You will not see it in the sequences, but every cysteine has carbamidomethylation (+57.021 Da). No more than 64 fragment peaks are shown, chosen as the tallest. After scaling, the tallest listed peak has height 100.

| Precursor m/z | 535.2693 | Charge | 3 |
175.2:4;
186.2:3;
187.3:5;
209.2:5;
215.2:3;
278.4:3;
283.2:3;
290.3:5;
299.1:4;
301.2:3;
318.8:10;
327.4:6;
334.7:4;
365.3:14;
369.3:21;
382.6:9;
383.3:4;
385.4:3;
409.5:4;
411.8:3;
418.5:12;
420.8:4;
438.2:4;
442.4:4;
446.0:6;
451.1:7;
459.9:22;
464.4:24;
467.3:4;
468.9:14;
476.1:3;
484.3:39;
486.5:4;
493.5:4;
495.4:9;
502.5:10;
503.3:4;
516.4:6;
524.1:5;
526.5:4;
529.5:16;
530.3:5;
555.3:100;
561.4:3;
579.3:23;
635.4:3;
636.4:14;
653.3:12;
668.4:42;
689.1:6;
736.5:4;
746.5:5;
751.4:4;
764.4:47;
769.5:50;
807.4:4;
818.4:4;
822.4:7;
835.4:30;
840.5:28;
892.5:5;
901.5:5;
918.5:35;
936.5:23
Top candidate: HAGVVDGQATIANGHR(cit) - 55%; or HAGVVDGQATIAN(deam)GHR - 40%
Same sequence; the site is what is uncertain.
Peak identities for the first candidate: y4 (484.3) | y5 (555.3) | y6 (668.4) | y7 (769.5) | y8 (840.5) | y8++ (420.8) | b2 (209.2) | b4 (365.3) | b5 (464.4) | b6 (579.3) | b7 (636.4) | b7++ (318.8) | b8 (764.4) | b8++ (382.6) | b9 (835.4) | b9++ (418.5) | b10 (936.5) | b10++ (468.9) | y8-H2O (822.4) | b9-NH3 (818.4) | b10-H2O (918.5) | precursor-H2O+++ (529.5)

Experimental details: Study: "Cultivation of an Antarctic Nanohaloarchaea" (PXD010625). The sample: run type: fraction series; organism: Candidatus Nanohaloarchaeum antarcticus with Halorubrum lacusprofundi (enrichment co-culture); material: cells (whole cell protein extract); extract: SDS-PAGE gel slice, in-gel trypsin digest; fraction: gel slice 52-95 kDa. Cleaved with trypsin. MS/MS acquired on Orbitrap Fusion Lumos. Fragment masses are of low resolution, good to about 0.5 m/z.